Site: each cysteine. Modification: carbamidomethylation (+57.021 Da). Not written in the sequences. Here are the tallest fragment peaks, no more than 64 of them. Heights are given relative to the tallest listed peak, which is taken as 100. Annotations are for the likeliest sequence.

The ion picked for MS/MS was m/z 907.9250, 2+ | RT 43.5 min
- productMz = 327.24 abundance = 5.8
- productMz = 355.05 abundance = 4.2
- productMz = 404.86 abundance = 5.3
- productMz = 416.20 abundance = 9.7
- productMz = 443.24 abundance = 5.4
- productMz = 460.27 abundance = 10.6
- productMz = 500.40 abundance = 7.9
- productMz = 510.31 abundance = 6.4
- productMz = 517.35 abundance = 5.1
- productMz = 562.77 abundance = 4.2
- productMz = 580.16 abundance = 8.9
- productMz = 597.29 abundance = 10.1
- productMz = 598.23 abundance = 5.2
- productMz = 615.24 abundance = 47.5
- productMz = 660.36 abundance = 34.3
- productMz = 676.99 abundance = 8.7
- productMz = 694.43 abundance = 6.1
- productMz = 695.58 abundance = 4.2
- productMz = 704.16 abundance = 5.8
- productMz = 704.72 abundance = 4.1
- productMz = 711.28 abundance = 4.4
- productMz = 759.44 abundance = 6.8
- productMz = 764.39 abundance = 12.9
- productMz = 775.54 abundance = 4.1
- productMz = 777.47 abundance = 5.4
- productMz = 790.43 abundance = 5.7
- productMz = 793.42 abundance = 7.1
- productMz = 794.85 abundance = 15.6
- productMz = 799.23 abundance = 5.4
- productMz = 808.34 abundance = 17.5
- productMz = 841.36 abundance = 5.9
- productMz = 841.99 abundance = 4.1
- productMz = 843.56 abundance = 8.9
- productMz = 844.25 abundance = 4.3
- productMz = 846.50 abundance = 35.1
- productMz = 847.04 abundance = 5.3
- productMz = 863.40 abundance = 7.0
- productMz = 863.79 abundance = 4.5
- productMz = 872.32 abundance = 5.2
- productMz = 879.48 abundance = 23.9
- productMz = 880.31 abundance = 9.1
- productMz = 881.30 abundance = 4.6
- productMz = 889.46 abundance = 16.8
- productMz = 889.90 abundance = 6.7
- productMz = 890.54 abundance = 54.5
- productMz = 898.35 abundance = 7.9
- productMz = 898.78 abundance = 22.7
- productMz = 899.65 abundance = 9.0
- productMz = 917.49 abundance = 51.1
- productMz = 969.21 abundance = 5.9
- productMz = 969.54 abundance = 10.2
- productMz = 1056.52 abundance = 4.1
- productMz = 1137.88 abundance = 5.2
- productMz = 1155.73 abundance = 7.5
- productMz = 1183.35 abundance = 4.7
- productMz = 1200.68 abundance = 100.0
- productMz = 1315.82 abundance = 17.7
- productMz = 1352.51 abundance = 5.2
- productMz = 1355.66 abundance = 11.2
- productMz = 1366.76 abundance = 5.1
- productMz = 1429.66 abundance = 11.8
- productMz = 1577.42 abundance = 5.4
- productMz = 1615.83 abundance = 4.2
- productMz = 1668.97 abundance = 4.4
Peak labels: 460.27 is y4; 660.36 is y6; 759.44 is y7; 846.50 is y8; 917.49 is y9; 1200.68 is y12; 1315.82 is y13; 1429.66 is y14; 1615.83 is y16; 808.34 is y16++; 615.24 is b6; 898.35 is b9; 969.54 is b10; 1056.52 is b11; 1355.66 is b14; 443.24 is y4-NH3; 597.29 is b6-H2O; 694.43 is b7-H2O; 898.78 is prec-H2O++
Suggested sequence: AQGENDPSVASVEANQAK
Match confidence: 99%
Competing matches: nothing close
Bond coverage: 9 of 17; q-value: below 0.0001; Protein match: Uncharacterized protein (AB1Y20_009415, A0AB34K0N2); Position in protein: 513-530; Protein's organism: Prymnesium parvum; Neutral mass: 1813.835 Da; Stretches of unproven order: A1-Q2, G3-E4, P7-V9, E13-A14, N15-K18

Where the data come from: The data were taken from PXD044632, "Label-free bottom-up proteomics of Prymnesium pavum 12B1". The material is from Prymnesium parvum. Enzyme used for proteolysis: trypsin. The instrument was Orbitrap Fusion, and the fragmentation method was CID. Fragment masses are of low resolution, good to about 0.5 m/z.